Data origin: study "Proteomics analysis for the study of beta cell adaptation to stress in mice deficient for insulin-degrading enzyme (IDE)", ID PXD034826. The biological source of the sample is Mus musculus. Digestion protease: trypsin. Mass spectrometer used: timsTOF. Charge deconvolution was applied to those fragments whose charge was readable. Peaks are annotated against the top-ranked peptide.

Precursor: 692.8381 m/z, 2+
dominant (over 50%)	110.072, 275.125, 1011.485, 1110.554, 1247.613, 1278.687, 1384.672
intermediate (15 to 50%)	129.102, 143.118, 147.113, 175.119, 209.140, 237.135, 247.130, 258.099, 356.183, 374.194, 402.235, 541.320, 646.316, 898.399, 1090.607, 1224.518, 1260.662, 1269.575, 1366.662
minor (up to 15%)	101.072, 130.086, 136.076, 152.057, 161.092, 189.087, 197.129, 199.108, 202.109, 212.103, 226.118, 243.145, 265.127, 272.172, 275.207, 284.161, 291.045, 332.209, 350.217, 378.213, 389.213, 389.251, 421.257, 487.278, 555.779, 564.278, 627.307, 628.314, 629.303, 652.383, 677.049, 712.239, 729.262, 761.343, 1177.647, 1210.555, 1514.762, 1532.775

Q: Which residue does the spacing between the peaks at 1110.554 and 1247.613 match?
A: The residue mass of histidine (H) is 137.059, which matches the gap of 137.059.

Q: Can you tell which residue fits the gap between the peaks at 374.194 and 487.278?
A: The spacing comes out at 113.084. That corresponds to leucine or isoleucine (L/I), residue mass 113.084.

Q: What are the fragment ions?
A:
175.119,y1
389.213,y3
646.316,y5
761.343,y6
898.399,y7
1011.485,y8
1110.554,y9
555.779,y9 2+
1247.613,y10
275.125,b2
374.194,b3
487.278,b4
1210.555,b10
356.183,b3-H2O
247.130,a2
1384.672,precursor
209.140,internal-HV-CO
237.135,internal-HV
350.217,internal-HVL
101.072,imm(Q)
110.072,imm(H)

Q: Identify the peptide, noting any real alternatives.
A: {"HHVLHDQEVDR": "99%"}

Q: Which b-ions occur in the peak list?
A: b2, b3, b4 and b10.